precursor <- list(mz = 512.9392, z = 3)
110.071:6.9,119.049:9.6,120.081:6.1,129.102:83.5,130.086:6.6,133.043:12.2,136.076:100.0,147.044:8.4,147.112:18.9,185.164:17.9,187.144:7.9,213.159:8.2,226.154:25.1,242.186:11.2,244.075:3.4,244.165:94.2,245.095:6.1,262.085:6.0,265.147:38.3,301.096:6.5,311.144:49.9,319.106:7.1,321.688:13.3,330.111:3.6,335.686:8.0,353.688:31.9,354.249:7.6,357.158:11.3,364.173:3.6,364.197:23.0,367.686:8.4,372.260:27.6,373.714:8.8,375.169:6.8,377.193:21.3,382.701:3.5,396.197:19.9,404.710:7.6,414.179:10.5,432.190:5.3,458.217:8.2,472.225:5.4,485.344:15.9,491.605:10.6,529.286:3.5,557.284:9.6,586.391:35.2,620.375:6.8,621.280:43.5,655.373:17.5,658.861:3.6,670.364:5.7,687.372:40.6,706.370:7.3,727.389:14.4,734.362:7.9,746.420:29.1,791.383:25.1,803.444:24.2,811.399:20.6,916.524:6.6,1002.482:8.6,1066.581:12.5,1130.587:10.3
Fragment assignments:
147.112 y1 +K
244.165 y2 +P
372.260 y3 +K
485.344 y4 +I
586.391 y5 +T
746.420 y6 +C[+57.0215]
373.714 y6(2+)
803.444 y7 +G
916.524 y8 +L
658.861 y11(2+) +RPM[+15.9949]
687.372 y12(2+) +G
377.193 b3 +YGR
621.280 b5 +PM[+15.9949]
311.144 b5(2+)
734.362 b6 +L
367.686 b6(2+)
791.383 b7 +G
396.197 b7(2+)
129.102 y1-H2O
130.086 y1-NH3
226.154 y2-H2O
354.249 y3-H2O
655.373 y12-CH4SO(2+)
557.284 b5-CH4SO
670.364 b6-CH4SO
727.389 b7-CH4SO
706.370 a6
491.605 precursor-CH4SO(3+)
242.186 IK internal
244.075 C[+57.0215]T-H2O internal
245.095 PM[+15.9949] internal
262.085 C[+57.0215]T internal
301.096 GC[+57.0215]T-H2O internal
319.106 GC[+57.0215]T internal
357.158 C[+57.0215]TI-H2O internal
375.169 C[+57.0215]TI internal
432.190 LGC[+57.0215]T internal
458.217 GRPM[+15.9949] internal
133.043 C(cam) immonium
136.076 Y immonium
First choice: YGRPM[+15.9949]LGC[+57.0215]TIKPK (very high)
Formula: C67H113N19O18S2
Mass error: +0.3 ppm
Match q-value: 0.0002

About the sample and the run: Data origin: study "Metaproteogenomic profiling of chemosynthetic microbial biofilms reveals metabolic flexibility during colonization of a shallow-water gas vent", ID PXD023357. Enzymatic digestion was performed using trypsin.